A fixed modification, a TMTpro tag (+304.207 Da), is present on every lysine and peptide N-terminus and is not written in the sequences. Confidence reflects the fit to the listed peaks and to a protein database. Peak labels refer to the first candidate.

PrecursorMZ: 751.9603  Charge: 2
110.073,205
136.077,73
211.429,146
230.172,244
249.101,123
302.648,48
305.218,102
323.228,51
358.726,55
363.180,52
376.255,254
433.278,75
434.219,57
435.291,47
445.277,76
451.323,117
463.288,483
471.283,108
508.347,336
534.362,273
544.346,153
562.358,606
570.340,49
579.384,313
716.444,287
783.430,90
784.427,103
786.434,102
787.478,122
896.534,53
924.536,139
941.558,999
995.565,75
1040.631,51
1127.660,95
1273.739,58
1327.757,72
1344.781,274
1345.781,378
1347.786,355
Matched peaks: 451.323 = y1, 508.347 = y2, 579.384 = y3, 716.444 = y4, 358.726 = y4(2+), 941.558 = y6, 471.283 = y6(2+), 1040.631 = y7, 1127.660 = y8, 376.255 = b1, 463.288 = b2, 562.358 = b3, 787.478 = b5, 924.536 = b6, 995.565 = b7, 445.277 = b2-H2O, 544.346 = b3-H2O, 435.291 = a2, 534.362 = a3, 896.534 = a6, 363.180 = internal PQH, 434.219 = internal PQHA, 110.073 = imm. H, 305.218 = whole tag
Plausible peptides:
1. ASVPQHAGK - 99%
Molecular formula: C54[13C]14H113N15[15N]4O18 | Monoisotopic mass: 1501.8862 Da | Share of listed intensity explained: 69% | Cleavages seen: 7 of 8 | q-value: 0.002 | From protein: Nucleolar and coiled-body phosphoprotein 1 (Nolc1, E9Q5C9) | Residues: 115-123 | Species: Mus musculus | Neutral mass: 1501.906 Da | Order taken from the database: P4-Q5

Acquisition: Species: Mus musculus. Digested with trypsin. Instrument: Q Exactive HF-X (fragmentation by HCD).